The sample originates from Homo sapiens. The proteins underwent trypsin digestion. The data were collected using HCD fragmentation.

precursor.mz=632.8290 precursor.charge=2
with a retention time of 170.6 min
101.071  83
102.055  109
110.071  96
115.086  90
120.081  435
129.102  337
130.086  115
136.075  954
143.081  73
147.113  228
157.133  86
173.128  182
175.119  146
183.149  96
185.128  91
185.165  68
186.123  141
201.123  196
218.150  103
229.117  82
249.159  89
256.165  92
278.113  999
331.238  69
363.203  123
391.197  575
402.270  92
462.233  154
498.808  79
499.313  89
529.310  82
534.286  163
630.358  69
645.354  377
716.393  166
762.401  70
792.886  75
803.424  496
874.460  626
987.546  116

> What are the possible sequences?
(+43.01)-AYIASAGADALAK - near certain

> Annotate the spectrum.
y1-H2O at 129.102, y1-NH3 at 130.086, immonium Y at 136.075, y1 at 147.113, int(IA-CO) at 157.133, int(IA) at 185.128, y2-NH3 at 201.123, y2 at 218.150, int(ALA) at 256.165, b2 at 278.113, a3 at 363.203, b3 at 391.197, y4 at 402.270, b4 at 462.233, y7 at 645.354, y8 at 716.393, y9 at 803.424, y10 at 874.460, y11 at 987.546

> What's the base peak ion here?
m/z 278.113 is assigned as b2, that is, the first 2 residues (AY), charge 1+.

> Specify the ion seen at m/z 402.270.
m/z 402.270 is identified as y4, representing the last 4 residues (ALAK), charge 1+.